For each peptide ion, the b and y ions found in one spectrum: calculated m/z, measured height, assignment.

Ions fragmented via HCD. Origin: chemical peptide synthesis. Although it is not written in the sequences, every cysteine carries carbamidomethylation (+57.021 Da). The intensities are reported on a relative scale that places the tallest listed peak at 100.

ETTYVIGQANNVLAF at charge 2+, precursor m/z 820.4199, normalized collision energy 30
166.086, 81 <y1>
231.098, 13 <b2>
237.123, 100 <y2>
332.145, 23 <b3>
350.207, 9 <y3>
495.209, 31 <b4>
594.277, 68 <b5>
707.361, 43 <b6>
892.441, 23 <b8>
963.478, 16 <b9>
1191.564, 31 <b11>
1290.632, 37 <b12>

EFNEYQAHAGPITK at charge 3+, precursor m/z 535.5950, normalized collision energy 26
277.118, 12 <b2>
362.211, 6 <y7++>
391.161, 5 <b3>
397.730, 30 <y8++>
461.759, 34 <y9++>
515.319, 6 <y5>
543.291, 100 <y10++>
586.356, 7 <y6>
607.812, 40 <y11++>
664.833, 84 <y12++>
738.367, 6 <y13++>
794.452, 10 <y8>

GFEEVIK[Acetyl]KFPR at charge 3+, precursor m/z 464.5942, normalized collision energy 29
175.119, 3 <y1>
205.097, 21 <b2>
272.172, 16 <y2>
274.171, 2 <y4++>
334.140, 2 <b3>
359.224, 14 <y5++>
415.766, 23 <y6++>
419.240, 21 <y3>
465.300, 29 <y7++>
529.821, 34 <y8++>
547.335, 25 <y4>
594.343, 100 <y9++>
717.441, 26 <y5>
830.525, 18 <y6>
929.593, 7 <y7>

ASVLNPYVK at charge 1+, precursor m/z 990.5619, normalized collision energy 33
147.113, 4 <y1>
159.076, 2 <b2>
246.181, 19 <y2>
258.145, 15 <b3>
371.229, 11 <b4>
409.245, 6 <y3>
485.272, 12 <b5>
506.297, 100 <y4>
582.325, 5 <b6>
620.340, 18 <y5>
733.424, 7 <y6>
745.388, 6 <b7>
844.456, 4 <b8>

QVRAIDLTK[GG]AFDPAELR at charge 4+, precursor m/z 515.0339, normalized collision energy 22
175.119, 2 <y1>
228.134, 2 <b2>
284.682, 5 <b5++>
288.203, 11 <y2>
293.171, 94 <y5++>
342.195, 9 <b6++>
350.685, 8 <y6++>
398.737, 7 <b7++>
404.235, 1 <b10+++>
417.246, 36 <y3>
421.223, 2 <y10+++>
424.219, 2 <y7++>
449.261, 7 <b8++>
453.258, 5 <b11+++>
455.272, 3 <b4>
458.917, 2 <y11+++>
459.738, 3 <y8++>
488.283, 21 <y4>
491.600, 30 <b12+++>
497.260, 2 <y12+++>
523.951, 5 <b13+++>
547.630, 2 <b14+++>
568.357, 7 <b5>
570.330, 4 <b9++>
580.807, 33 <y9++>
585.336, 100 <y5>
605.849, 6 <b10++>
610.667, 5 <y15+++>
631.330, 42 <y10++>
643.690, 3 <y16+++>
679.383, 6 <b11++>
683.383, 23 <b6>
687.872, 10 <y11++>
700.362, 21 <y6>
736.896, 47 <b12++>
745.386, 10 <y12++>
796.468, 10 <b7>
820.941, 3 <b14++>
847.431, 9 <y7>
897.515, 6 <b8>
918.468, 7 <y8>

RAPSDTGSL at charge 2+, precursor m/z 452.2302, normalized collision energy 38
132.102, 49 <y1>
219.134, 25 <y2>
228.146, 15 <b2>
264.132, 1 <b5++>
314.656, 1 <b6++>
412.230, 19 <b4>
527.257, 100 <b5>
628.305, 15 <b6>
685.326, 44 <b7>
772.358, 16 <b8>

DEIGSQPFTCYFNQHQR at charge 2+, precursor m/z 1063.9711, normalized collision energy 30
175.119, 13 <y1>
245.077, 64 <b2>
303.178, 20 <y2>
358.161, 21 <b3>
415.182, 18 <b4>
440.236, 22 <y3>
502.214, 12 <b5>
568.295, 12 <y4>
576.754, 1 <y8++>
627.278, 6 <y9++>
630.273, 4 <b6>
682.338, 21 <y5>
700.812, 4 <y10++>
749.338, 41 <y11++>
813.368, 1 <y12++>
829.406, 25 <y6>
856.884, 1 <y13++>
885.394, 5 <y14++>
941.936, 4 <y15++>
975.442, 4 <b9>
992.470, 25 <y7>
1135.472, 3 <b10>
1152.500, 27 <y8>
1253.548, 29 <y9>
1400.616, 11 <y10>
1497.669, 100 <y11>
1625.728, 2 <y12>
1769.781, 4 <y14>

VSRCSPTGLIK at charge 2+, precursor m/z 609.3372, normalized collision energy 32
147.113, 62 <y1>
187.108, 1 <b2>
260.197, 38 <y2>
343.209, 4 <b3>
373.281, 4 <y3>
423.200, 17 <b8++>
430.302, 5 <y4>
479.742, 23 <b9++>
503.239, 2 <b4>
531.350, 2 <y5>
536.284, 4 <b10++>
559.803, 4 <y10++>
590.271, 6 <b5>
628.403, 5 <y6>
715.435, 2 <y7>
788.372, 9 <b7>
845.393, 46 <b8>
875.466, 5 <y8>
958.477, 100 <b9>
1071.562, 38 <b10>
1118.599, 2 <y10>

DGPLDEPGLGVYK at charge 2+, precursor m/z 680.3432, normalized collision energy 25
147.113, 5 <y1>
173.056, 2 <b2>
270.108, 37 <b3>
310.176, 23 <y2>
383.193, 14 <b4>
409.245, 3 <y3>
466.266, 13 <y4>
498.219, 18 <b5>
579.350, 2 <y5>
594.319, 100 <y11++>
622.830, 9 <y12++>
627.262, 19 <b6>
636.372, 5 <y6>
733.424, 96 <y7>
862.467, 38 <y8>
894.420, 3 <b9>
951.442, 1 <b10>
977.494, 70 <y9>
1050.510, 5 <b11>
1090.578, 12 <y10>
1187.631, 2 <y11>
1213.573, 1 <b12>

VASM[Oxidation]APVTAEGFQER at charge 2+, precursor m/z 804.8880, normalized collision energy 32
171.113, 4 <b2>
175.119, 4 <y1>
258.145, 4 <b3>
304.162, 1 <y2>
405.180, 4 <b4>
432.220, 2 <y3>
476.217, 5 <b5>
567.283, 8 <y10++>
579.289, 1 <y4>
602.801, 3 <y11++>
636.310, 12 <y5>
765.353, 9 <y6>
773.386, 2 <b8>
836.390, 12 <y7>
937.437, 25 <y8>
1036.506, 7 <y9>
1133.559, 100 <y10>
1204.596, 22 <y11>
1438.663, 1 <y13>

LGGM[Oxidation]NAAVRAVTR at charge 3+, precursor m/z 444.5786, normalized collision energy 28
171.113, 5 <b2>
175.119, 1 <y1>
228.134, 2 <b3>
386.743, 4 <y7++>
422.262, 2 <y8++>
479.283, 11 <y9++>
552.801, 4 <y10++>
581.311, 25 <y11++>
609.822, 100 <y12++>

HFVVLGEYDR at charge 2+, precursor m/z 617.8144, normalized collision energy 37
175.119, 55 <y1>
285.135, 95 <b2>
290.146, 3 <y2>
384.203, 20 <b3>
453.209, 17 <y3>
483.271, 9 <b4>
582.252, 4 <y4>
639.273, 29 <y5>
752.357, 36 <y6>
782.420, 1 <b7>
851.426, 50 <y7>
950.494, 100 <y8>
1097.563, 58 <y9>